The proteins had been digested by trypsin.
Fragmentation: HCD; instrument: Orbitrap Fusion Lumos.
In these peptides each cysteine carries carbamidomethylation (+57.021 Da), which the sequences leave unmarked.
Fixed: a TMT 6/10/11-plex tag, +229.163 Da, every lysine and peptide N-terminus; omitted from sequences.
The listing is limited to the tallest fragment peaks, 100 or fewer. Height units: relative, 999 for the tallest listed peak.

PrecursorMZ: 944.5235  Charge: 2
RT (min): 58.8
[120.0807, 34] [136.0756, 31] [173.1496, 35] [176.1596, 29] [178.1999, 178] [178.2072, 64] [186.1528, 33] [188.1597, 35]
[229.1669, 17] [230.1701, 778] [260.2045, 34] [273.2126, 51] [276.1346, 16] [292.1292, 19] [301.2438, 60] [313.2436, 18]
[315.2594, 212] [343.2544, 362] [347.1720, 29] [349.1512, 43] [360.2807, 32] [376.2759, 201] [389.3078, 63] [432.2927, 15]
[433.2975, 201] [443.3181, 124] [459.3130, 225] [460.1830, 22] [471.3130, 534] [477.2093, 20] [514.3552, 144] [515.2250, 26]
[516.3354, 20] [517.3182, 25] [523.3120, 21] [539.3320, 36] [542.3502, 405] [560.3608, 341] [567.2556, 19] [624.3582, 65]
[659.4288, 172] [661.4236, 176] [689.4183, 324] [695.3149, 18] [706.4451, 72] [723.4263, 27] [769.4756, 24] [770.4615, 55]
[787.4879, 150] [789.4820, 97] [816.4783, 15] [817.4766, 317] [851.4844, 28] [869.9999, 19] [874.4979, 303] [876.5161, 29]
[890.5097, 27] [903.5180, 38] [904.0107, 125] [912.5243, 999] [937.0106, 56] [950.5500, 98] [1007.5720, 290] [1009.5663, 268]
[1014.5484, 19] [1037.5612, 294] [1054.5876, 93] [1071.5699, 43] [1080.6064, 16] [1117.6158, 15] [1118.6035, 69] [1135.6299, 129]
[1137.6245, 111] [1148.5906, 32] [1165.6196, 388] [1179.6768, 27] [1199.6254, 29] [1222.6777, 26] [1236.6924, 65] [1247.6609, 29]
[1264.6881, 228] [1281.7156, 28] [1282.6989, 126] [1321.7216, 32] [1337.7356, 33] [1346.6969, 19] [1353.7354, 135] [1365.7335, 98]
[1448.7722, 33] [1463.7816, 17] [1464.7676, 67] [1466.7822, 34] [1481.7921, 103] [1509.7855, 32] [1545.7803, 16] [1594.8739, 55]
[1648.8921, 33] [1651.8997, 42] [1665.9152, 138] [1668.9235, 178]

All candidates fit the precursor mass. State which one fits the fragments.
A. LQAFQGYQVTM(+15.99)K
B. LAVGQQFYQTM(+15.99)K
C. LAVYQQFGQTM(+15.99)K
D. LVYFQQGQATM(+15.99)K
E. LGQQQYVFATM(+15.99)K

LQAFQGYQVTM(+15.99)K, labeled A. Matched ions (b and y): 20 for A, 7 for B, 7 for C, 7 for D and 7 for E.

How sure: confident
Annotated peaks: 120.08 [Imm-F] | 136.08 [Imm-Y] | 230.17 [intact tag] | 315.26 [a1] | 343.25 [b1] | 347.17 [internal QAF] | 349.15 [internal QGY] | 376.28 [y1] | 443.32 [a2] | 459.31 [y2-CH4SO] | 471.31 [b2] | 477.21 [internal QGYQ] | 514.36 [a3] | 523.31 [y2] | 542.35 [b3] | 560.36 [y3-CH4SO] | 624.36 [y3] | 659.43 [y4-CH4SO] | 661.42 [a4] | 689.42 [b4] | 723.43 [y4] | 787.49 [y5-CH4SO] | 789.48 [a5] | 817.48 [b5] | 851.48 [y5] | 874.50 [b6] | 912.52 [parent-CH4SO^2+] | 950.55 [y6-CH4SO] | 1007.57 [y7-CH4SO] | 1009.57 [a7] | 1014.55 [y6] | 1037.56 [b7] | 1071.57 [y7] | 1135.63 [y8-CH4SO] | 1137.62 [a8] | 1148.59 [b8-NH3] | 1165.62 [b8] | 1199.63 [y8] | 1236.69 [a9] | 1247.66 [b9-NH3] | 1264.69 [b9] | 1282.70 [y9-CH4SO] | 1337.74 [a10] | 1346.70 [y9] | 1353.74 [y10-CH4SO] | 1365.73 [b10] | 1448.77 [b11-CH4SO] | 1481.79 [y11-CH4SO] | 1545.78 [y11]